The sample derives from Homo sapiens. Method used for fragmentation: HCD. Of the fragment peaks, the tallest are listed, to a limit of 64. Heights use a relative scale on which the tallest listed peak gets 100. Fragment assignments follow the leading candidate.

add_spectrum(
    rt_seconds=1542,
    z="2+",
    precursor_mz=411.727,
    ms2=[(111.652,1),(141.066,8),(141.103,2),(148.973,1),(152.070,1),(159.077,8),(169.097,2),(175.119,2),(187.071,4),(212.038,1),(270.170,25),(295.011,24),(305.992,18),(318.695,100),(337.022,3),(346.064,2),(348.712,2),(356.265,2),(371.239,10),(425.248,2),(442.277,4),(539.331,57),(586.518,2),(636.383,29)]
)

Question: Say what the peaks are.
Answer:
175.12  y1 +R
371.24  y3 +PV
442.28  y4 +A
539.33  y5 +P
270.17  y5^2+
636.38  y6 +P
318.70  y6^2+
187.07  b2 +GE
425.25  y4-NH3
159.08  a2
141.10  internal PA-CO
169.10  internal PA

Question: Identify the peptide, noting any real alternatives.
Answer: GEPPAPVR, probability 0.99

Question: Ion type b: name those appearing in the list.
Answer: b2.

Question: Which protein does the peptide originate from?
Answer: 8-oxo-dGDP phosphatase NUDT18 (NUDT18, Q6ZVK8), residues 30 to 37.